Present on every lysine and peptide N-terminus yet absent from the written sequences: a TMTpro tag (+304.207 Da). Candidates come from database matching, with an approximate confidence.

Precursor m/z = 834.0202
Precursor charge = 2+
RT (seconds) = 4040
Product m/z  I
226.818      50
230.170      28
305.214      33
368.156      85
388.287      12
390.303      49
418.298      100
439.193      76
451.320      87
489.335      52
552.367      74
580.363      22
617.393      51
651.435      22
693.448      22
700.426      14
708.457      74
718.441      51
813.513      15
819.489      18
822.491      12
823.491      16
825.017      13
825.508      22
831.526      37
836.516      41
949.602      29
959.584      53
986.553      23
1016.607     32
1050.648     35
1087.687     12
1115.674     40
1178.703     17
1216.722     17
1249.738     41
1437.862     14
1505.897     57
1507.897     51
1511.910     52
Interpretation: IAQTLQGVTK 60%; else LAQTLQGVTK 35%
Leucine and isoleucine cannot be told apart here.
Peak assignments (best match): cleaved tag = 305.214, a1 = 390.303, b1 = 418.298, y1 = 451.320, b2 = 489.335, y2 = 552.367, b3 = 617.393, y3 = 651.435, b4-H2O = 700.426, y4 = 708.457, b4 = 718.441, b5-H2O = 813.513, y5-NH3 = 819.489, precursor-H2O++ = 825.017, precursor-NH3++ = 825.508, b5 = 831.526, y5 = 836.516, y6 = 949.602, b6 = 959.584, b7 = 1016.607, y7 = 1050.648, b8 = 1115.674, y8 = 1178.703, b9 = 1216.722, y9 = 1249.738

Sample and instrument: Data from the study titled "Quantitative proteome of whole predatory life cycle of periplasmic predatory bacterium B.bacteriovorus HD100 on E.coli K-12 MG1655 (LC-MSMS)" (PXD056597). Sample from Bdellovibrio bacteriovorus HD100. Recorded for this sample: strain: HD100 and K-12 MG1655; material: cell pellet; genotype: wild type; medium: Ca/HEPES buffer. Digestion of the proteins employed trypsin. Measured on Orbitrap Fusion Lumos.